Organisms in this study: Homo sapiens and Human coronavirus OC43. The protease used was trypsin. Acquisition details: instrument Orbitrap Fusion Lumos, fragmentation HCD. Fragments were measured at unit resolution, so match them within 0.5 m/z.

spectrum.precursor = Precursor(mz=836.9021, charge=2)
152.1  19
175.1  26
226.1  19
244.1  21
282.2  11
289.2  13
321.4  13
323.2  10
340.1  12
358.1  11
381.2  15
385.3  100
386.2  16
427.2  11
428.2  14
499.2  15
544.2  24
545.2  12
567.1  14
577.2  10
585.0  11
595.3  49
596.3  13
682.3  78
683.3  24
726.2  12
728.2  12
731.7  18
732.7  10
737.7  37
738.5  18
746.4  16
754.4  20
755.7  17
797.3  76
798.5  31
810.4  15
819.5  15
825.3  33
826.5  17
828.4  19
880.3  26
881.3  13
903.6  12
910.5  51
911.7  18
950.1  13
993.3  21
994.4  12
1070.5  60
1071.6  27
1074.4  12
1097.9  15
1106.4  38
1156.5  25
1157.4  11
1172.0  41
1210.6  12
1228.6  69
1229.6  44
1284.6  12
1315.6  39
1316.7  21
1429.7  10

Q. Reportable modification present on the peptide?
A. Yes, it has carbamidomethylation on C7.

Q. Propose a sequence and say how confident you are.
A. ENNSGTC[Carbamidomethyl]LDSPLPLR (confidence 99%)

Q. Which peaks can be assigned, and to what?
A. y1 175.1, b2-18 226.1, b2 244.1, b3-18 340.1, b3 358.1, y3 385.3, y3+i 386.2, b4-18 427.2, b4-17 428.2, y5-18 or y10-18^2 577.2, y5 595.3, y5+i 596.3, y6 682.3, y6+i 683.3, y7 797.3, y7+i 798.5, y8 910.5, y9 1070.5, y9+i 1071.6, y11-18 1210.6, y11 1228.6, y11+i 1229.6, y12 1315.6, y12+i 1316.7, y13 1429.7

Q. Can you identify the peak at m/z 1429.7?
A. Ion: y13. m/z: 1429.7. Corresponds to the last 13 residues (NSGTCLDSPLPLR), charge 1+.

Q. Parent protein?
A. Flap endonuclease GEN homolog 1 (GEN1, Q17RS7, Homo sapiens), residues 884 to 898.